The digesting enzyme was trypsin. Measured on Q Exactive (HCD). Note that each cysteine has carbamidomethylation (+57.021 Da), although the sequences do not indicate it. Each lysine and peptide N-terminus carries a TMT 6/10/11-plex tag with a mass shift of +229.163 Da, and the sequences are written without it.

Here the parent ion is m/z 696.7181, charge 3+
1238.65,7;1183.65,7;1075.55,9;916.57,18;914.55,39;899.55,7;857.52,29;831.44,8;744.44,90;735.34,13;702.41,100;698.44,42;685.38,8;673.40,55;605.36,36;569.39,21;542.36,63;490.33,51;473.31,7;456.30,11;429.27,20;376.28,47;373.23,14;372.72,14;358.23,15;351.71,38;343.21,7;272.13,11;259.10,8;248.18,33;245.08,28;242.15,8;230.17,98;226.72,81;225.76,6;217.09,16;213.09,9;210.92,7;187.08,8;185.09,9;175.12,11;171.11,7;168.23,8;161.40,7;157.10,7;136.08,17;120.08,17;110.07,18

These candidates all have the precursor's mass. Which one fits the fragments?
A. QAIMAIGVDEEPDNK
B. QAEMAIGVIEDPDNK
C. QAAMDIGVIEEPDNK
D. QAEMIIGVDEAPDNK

Answer A: QAIMAIGVDEEPDNK.

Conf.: very strong
Peak identities: y1 at 376.28, y2 at 490.33, y3 at 605.36, y4 at 702.41, y4++ at 351.71, y5 at 831.44, b1 at 358.23, b2 at 429.27, b3 at 542.36, b4 at 673.40, b5 at 744.44, b6 at 857.52, b7 at 914.55, y4-NH3 at 685.38, GV internal at 157.10, IG internal at 171.11, PD-CO internal at 185.09, PD internal at 213.09, DE-CO internal at 217.09, AIG internal at 242.15, DE internal at 245.08, EE internal at 259.10, GVD internal at 272.13, intact tag at 230.17